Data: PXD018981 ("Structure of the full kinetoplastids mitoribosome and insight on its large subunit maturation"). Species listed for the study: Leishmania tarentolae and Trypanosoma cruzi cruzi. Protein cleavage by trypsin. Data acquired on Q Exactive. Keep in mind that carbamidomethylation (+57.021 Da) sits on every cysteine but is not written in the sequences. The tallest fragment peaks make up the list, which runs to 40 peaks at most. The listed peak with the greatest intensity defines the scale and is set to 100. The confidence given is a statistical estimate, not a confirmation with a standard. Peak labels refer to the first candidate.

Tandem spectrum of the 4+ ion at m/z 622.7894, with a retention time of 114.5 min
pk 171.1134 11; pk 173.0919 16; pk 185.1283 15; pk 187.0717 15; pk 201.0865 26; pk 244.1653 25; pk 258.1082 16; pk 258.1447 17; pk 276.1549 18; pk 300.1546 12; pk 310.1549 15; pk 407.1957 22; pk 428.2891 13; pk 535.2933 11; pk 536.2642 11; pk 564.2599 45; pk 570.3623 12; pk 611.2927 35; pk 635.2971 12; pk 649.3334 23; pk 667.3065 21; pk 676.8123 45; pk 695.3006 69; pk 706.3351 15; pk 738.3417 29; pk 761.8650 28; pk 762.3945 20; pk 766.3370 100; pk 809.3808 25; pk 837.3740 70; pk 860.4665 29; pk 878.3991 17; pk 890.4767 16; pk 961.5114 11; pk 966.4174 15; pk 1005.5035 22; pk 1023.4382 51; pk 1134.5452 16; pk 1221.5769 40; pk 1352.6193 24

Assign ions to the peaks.
  276.15 y2 +EK
  407.20 y3 +M
  535.29 y4 +K
  649.33 y5 +N
  890.48 y7 +QL
  1005.50 y8 +D
  1134.55 y9 +E
  1221.58 y10 +S
  611.29 y10(2+)
  1352.62 y11 +M
  676.81 y11(2+)
  761.87 y13(2+) +GI
  564.26 b4
  695.30 b5 +M
  766.34 b6 +A
  837.37 b7 +A
  966.42 b8 +E
  1023.44 b9 +G
  258.14 y2-H2O
  536.26 a4
  667.31 a5
  738.34 a6
  809.38 a7
  171.11 int GI
  173.09 int AE-CO
  187.07 int EG
  201.09 int AE
  258.11 int AEG
  300.15 int EGI

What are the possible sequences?
- MREFMAAEGIMSEDQLNKMEK, 0.99